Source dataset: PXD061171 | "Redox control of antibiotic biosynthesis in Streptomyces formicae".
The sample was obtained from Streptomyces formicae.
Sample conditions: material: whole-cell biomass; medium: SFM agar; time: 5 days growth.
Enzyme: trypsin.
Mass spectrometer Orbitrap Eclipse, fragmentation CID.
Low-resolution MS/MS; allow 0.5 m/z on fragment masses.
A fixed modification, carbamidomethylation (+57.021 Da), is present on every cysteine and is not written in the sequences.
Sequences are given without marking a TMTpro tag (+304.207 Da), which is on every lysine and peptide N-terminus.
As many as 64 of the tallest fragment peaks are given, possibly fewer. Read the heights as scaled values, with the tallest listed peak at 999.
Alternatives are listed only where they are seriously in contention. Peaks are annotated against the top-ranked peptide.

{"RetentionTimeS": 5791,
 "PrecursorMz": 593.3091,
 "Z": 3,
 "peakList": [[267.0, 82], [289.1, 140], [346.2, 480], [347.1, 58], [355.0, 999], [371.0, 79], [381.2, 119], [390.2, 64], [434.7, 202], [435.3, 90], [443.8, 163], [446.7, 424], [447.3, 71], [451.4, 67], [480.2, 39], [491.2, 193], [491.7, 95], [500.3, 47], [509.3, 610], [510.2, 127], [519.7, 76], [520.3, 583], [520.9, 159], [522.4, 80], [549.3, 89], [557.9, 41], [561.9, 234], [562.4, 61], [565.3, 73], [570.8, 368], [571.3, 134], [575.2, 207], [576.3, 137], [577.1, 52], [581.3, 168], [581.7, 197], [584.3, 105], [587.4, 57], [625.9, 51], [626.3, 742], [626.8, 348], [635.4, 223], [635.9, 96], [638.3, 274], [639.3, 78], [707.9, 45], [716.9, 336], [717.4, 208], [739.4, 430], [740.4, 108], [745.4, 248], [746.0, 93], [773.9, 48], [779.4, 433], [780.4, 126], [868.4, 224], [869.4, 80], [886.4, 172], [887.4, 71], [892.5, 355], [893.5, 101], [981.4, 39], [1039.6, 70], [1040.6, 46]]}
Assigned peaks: {"289.1": "y3 +GGR", "346.2": "y4 +G", "509.3": "y5 +Y", "638.3": "y6 +E", "739.4": "y7 +T", "886.4": "y8 +F", "443.8": "y8(2+)", "500.3": "y9(2+) +L", "549.3": "b2 +LM", "779.4": "b4 +TE", "892.5": "b5 +L", "1039.6": "b6 +F", "520.3": "b6(2+)", "570.8": "b7(2+) +T", "635.4": "b8(2+) +E", "716.9": "b9(2+) +Y", "745.4": "b10(2+) +G", "773.9": "b11(2+) +G", "868.4": "y8-H2O", "434.7": "y8-H2O(2+)", "561.9": "b7-H2O(2+)", "626.3": "b8-H2O(2+)", "707.9": "b9-H2O(2+)", "491.2": "y5-H2O or y9-H2O(2+)", "587.4": "prec-H2O(3+)", "510.2": "y5 isotope", "639.3": "y6 isotope", "740.4": "y7 isotope", "780.4": "b4 isotope", "869.4": "y8-H2O isotope", "887.4": "y8 isotope", "893.5": "b5 isotope", "1040.6": "b6 isotope"}
Best match: LMTELFTEYGGGR (near certain)
PTMs: only the fixed ones
Calculated monoisotopic mass: 1776.9041 Da
Mass error: +0.8 ppm
Intensity explained: 62%
Bond coverage: 9 of 12
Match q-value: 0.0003
Protein match: Aspartate--tRNA ligase (aspS, A0A291QBJ1)
Taxon: Streptomyces formicae
Order taken from the database: L1-M2, T3-E4, G12-R13